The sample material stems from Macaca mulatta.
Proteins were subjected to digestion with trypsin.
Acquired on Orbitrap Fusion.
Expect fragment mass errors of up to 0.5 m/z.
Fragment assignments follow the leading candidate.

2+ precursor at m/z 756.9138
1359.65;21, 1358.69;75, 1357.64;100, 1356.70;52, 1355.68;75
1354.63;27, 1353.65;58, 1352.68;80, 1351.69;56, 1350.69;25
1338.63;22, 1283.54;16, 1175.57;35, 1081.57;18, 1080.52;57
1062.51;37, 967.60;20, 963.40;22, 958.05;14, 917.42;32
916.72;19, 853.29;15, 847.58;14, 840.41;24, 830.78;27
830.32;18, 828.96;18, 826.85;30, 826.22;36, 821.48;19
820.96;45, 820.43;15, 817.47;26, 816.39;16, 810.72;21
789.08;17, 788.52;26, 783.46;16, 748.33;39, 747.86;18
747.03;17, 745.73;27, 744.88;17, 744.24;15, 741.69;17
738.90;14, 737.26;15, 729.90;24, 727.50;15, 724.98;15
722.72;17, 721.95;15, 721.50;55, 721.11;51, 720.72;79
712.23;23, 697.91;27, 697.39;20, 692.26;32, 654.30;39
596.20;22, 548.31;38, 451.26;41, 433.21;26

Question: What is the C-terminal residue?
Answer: Arginine, written R.

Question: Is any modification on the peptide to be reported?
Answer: Yes. To report: a TMTpro tag on the N-terminus.

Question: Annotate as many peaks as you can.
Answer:
* 451.26 = y3
* 697.39 = y5
* 917.42 = y7
* 1080.52 = y8
* 433.21 = b1
* 596.20 = b2
* 816.39 = b4
* 963.40 = b5
* 1062.51 = b6
* 1175.57 = b7
* 1338.63 = b8
* 748.33 = prec-18^2
* 1081.57 = y8 isotope

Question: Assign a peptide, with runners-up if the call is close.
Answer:
* [+304.2071]-QYYGFVLYR: almost certain

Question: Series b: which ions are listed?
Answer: b1, b2, b4, b5, b6, b7 and b8.